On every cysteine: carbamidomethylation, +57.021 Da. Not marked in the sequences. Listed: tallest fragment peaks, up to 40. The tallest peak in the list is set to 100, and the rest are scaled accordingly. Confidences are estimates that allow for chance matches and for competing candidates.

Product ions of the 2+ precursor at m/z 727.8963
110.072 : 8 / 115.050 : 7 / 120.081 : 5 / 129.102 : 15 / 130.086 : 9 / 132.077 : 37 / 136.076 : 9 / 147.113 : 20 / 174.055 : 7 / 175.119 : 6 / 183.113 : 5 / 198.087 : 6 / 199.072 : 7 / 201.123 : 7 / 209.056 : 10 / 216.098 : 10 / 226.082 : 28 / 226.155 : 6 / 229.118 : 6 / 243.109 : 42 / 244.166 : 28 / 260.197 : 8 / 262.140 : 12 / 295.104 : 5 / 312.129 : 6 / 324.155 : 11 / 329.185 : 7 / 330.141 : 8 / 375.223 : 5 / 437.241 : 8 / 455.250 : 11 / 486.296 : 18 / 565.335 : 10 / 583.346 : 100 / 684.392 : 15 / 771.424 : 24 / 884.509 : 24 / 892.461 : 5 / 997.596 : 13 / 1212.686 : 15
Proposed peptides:
- NQSQLLSTPPELK	near certain
PTMs: none
Monoisotopic mass: 1453.7777 Da
Precursor mass error: +0.3 ppm
Intensity explained: 70%
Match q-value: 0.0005
Order not fixed by the main ion series: N1-Q2, P10-E11
Explained peaks: 129.102 (y1-H2O+), 130.086 (y1-NH3+), 147.113 (y1+), 183.113 (int. LS-H2O), 198.087 (int. QS-H2O), 201.123 (int. LS), 216.098 (int. QS), 226.082 (b2-NH3+), 243.109 (b2+), 260.197 (y2+), 312.129 (b3-H2O+), 324.155 (int. PPE), 329.185 (int. SQL), 330.141 (b3+), 437.241 (int. PPEL), 486.296 (y4+), 565.335 (y5-H2O+), 583.346 (y5+), 684.392 (y6+), 771.424 (y7+), 884.509 (y8+), 997.596 (y9+), 1212.686 (y11+)

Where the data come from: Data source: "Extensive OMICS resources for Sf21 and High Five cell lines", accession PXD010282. Species in the dataset: Spodoptera frugiperda and Trichoplusia ni. Experimental condition: strain: Sf21; material: cells; extract: tryptic peptides, high pH reversed-phase prefractionated; method: MaxQuant Andromeda peak list, HCD FTMS. Digestion: trypsin. Charge deconvolution was applied to those fragments whose charge was readable.